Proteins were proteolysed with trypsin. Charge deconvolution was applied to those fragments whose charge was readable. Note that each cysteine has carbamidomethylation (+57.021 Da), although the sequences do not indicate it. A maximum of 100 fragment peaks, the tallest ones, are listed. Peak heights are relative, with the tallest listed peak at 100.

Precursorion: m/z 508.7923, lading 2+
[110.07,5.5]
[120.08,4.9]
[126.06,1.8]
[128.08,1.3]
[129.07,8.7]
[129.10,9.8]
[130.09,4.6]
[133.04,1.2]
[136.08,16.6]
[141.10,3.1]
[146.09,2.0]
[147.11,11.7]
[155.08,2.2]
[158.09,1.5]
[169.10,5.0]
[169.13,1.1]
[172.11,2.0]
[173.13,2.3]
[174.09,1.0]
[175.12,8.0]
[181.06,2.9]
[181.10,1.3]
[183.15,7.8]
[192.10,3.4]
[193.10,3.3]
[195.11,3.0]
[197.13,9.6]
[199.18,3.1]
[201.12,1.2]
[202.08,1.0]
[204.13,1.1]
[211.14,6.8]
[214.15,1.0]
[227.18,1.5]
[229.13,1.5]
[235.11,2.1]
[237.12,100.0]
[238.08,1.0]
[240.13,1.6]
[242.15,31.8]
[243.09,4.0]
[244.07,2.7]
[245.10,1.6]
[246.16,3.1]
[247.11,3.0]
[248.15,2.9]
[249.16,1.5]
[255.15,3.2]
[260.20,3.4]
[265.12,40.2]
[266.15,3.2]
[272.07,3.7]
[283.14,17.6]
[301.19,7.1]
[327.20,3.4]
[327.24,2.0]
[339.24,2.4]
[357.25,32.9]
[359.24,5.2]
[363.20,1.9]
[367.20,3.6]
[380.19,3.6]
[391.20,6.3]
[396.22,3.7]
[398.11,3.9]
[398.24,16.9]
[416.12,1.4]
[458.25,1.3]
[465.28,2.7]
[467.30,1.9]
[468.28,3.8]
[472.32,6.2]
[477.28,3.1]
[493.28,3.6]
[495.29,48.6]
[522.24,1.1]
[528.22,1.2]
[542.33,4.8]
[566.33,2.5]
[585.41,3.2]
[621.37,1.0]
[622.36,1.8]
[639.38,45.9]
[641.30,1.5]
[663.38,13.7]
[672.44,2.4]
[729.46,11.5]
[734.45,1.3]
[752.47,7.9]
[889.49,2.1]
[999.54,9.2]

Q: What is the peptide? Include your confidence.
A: TYLPGQPLK
Conf.: 99%

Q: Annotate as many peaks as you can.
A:
ion	m/z
y1-H2O	129.10
y1-NH3	130.09
Imm-Y	136.08
y1	147.11
int(PG)	155.08
int(LP-CO)	183.15
int(LP)	211.14
a2	237.12
b2-H2O	247.11
y2	260.20
b2	265.12
int(PGQ)	283.14
y3-H2O	339.24
y3	357.25
int(PGQP)	380.19
int(LPGQ)	396.22
y4-H2O	467.30
y4-NH3	468.28
int(PGQPL)	493.28
y5	542.33
y6-NH3	622.36
y6	639.38
y7	752.47

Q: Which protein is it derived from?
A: Glutamate-rich WD repeat-containing protein 1 (LOC118272606, A0A2H1WZA0, Spodoptera frugiperda), residues 34 to 42.